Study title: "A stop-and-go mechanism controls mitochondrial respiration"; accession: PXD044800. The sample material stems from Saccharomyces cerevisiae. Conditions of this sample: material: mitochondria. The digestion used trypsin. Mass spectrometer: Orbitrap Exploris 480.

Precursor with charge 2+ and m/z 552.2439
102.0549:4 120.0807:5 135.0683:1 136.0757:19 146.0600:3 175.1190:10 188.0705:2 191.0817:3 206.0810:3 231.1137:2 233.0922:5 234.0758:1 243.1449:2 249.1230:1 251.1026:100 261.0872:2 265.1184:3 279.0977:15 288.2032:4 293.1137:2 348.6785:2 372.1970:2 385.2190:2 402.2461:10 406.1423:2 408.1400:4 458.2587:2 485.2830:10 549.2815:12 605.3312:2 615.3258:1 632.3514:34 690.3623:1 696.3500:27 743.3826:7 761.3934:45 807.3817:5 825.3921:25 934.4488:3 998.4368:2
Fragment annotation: 102.0549 -> immonium E | 120.0807 -> immonium F | 136.0757 -> immonium Y | 175.1190 -> y1 | 251.1026 -> a2 | 261.0872 -> b2-H2O | 265.1184 -> YE-CO internal | 279.0977 -> b2 | 288.2032 -> y2 | 293.1137 -> YE internal | 348.6785 -> y5^2 | 385.2190 -> y3-NH3 | 402.2461 -> y3 | 408.1400 -> b3 | 485.2830 -> y4-CH4SO | 549.2815 -> y4 | 632.3514 -> y5-CH4SO | 696.3500 -> y5 | 761.3934 -> y6-CH4SO | 807.3817 -> y6-H2O | 825.3921 -> y6
Best hit: DYEFM[+15.9949]NIR
How sure: 99%
PTMs: oxidation on M5 | Molecular formula: C48H70N12O16S | Precursor error: -1.9 ppm | Explained intensity: 88% | Cleavages seen: 6 of 7 | Source protein: Cytochrome c oxidase subunit 13, mitochondrial (COX13, P32799) | Protein positions: 95-102 | Taxon: Saccharomyces cerevisiae | Order taken from the database: D1-Y2